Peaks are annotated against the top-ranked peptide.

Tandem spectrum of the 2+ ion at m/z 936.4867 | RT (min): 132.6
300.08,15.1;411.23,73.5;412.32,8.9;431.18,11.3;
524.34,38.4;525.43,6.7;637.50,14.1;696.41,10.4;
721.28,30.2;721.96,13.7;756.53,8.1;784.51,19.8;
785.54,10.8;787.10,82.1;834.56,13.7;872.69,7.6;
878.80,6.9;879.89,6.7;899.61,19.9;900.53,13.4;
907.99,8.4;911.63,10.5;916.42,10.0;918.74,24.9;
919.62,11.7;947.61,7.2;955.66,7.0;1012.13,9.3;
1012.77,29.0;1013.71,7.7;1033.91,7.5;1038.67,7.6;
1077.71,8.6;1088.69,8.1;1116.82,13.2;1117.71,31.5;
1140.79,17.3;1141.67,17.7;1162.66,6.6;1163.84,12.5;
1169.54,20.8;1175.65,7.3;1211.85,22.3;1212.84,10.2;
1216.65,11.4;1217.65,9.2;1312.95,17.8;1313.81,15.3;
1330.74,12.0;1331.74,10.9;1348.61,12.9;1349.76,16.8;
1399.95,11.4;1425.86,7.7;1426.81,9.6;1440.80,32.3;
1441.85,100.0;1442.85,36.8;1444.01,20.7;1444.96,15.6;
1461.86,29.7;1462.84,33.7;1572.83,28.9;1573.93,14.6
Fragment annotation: 411.23 = y3 +PER(+10.01); 524.34 = y4 +L; 637.50 = y5 +L; 784.51 = y6 +F; 899.61 = y7 +D; 1012.77 = y8 +L; 1140.79 = y9 +Q; 1211.85 = y10 +A; 1312.95 = y11 +T; 1399.95 = y12 +S; 1088.69 = b10; 1348.61 = b12 +FL; 1461.86 = b13 +L; 955.66 = b9-H2O; 1330.74 = b12-H2O; 412.32 = y3 M+1; 525.43 = y4 M+1; 785.54 = y6 M+1; 900.53 = y7 M+1; 1013.71 = y8 M+1; 1212.84 = y10 M+1; 1313.81 = y11 M+1; 1462.84 = b13 M+1
ID: EETLSTAQLDFLLPER(+10.01)
Assignment confidence: almost certain, 99%
Other contenders: none found
PTMs: a heavy SILAC label on R16
Monoisotopic mass: 1870.9552 Da
Mass error: +2.0 ppm
Intensity explained: 37%
Backbone bonds with an ion: 10 of 15
Protein match: Threonine--tRNA ligase (thrS, A6QHL6)
Protein positions: 483-498
Neutral mass: 1870.959 Da

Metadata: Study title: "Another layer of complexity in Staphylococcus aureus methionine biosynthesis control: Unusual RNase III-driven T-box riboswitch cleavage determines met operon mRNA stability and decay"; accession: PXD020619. In terms of species, the sample is from Staphylococcus aureus subsp. aureus str. Newman. Proteolysis: trypsin. For these spectra the fragmentation method was CID. Fragment m/z values are accurate only to about 0.5.